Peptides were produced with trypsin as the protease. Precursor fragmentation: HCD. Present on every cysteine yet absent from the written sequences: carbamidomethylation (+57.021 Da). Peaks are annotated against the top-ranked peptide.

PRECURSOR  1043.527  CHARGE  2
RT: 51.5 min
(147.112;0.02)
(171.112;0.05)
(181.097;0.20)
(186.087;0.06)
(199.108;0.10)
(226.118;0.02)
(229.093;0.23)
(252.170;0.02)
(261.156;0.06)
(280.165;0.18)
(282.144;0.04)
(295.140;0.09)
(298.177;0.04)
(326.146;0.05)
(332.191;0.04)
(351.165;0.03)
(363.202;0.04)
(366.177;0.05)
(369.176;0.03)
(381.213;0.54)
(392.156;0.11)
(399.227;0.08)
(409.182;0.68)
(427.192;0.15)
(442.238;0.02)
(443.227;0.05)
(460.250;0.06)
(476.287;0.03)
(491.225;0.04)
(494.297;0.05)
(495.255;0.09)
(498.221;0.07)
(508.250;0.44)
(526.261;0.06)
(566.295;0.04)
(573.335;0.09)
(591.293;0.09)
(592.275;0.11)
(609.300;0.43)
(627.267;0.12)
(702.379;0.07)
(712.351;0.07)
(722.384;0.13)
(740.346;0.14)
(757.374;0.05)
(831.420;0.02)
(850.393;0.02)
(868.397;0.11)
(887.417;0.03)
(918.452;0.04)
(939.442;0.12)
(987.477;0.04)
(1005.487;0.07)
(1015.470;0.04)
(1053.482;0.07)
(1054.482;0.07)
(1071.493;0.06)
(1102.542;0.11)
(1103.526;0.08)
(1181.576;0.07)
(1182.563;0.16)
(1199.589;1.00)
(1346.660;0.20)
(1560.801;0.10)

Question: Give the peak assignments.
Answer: y1 (147.112), y2 (261.156), y3 (332.191), y4 (460.250), y5 (573.335), y6 (702.379), y7 (831.420), y8 (918.452), y9 (1005.487), y10 (1102.542), y11 (1199.589), y12 (1346.660), y14 (1560.801), b2 (229.093), b3 (326.146), b4 (427.192), b5 (526.261), y4-H2O (442.238), y4-NH3 (443.227), y9-H2O (987.477), y11-H2O (1181.576), y11-NH3 (1182.563), y11-H2O²⁺ (591.293), b4-H2O (409.182), b5-H2O (508.250), b6-H2O (609.300), b7-H2O (722.384), internal PT-CO (171.112), internal PT-H2O (181.097), internal AN (186.087), internal PT (199.108), internal PTV-H2O (280.165), internal PPS (282.144), internal PTV (298.177), internal PPSS (369.176), internal PTVT (399.227), internal PPSSE (498.221)

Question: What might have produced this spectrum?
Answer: (carb)-ANPTVTLFPPSSEELQANK
Confidence in the match: firm, 99%
Alternative assignments: n/a

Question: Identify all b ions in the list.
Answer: b2, b3, b4 and b5.